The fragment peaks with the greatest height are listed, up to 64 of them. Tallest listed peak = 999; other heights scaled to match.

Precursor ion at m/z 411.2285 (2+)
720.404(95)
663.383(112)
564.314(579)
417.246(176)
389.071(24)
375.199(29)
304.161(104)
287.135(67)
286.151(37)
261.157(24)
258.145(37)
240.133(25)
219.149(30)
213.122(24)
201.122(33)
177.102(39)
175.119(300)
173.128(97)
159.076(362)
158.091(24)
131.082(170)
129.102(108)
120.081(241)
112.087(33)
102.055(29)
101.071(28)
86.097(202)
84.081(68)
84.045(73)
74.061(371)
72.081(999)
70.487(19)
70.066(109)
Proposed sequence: TGVFLER (confidence 99%)
Modifications: none | Theoretical neutral mass: 820.4443 Da | Error: -2.3 ppm | From protein: Leucine--tRNA ligase (leuS, A0A4Y4B777) | Residues: 323-329
Peak identities:
175.119  y1
304.161  y2
417.246  y3
564.314  y4
663.383  y5
720.404  y6
159.076  b2
258.145  b3
158.091  y1-NH3
286.151  y2-H2O
287.135  y2-NH3
240.133  b3-H2O
74.061  a1
131.082  a2
72.081  V immonium
84.045  E-H2O immonium
86.097  L/I immonium
102.055  E immonium
112.087  R-NH3 immonium
120.081  F immonium

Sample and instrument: Organism: Microbacterium sp. Conditions of this sample: strain: HG3. Enzyme used for proteolysis: trypsin. The experiment used Q Exactive HF as its mass spectrometer.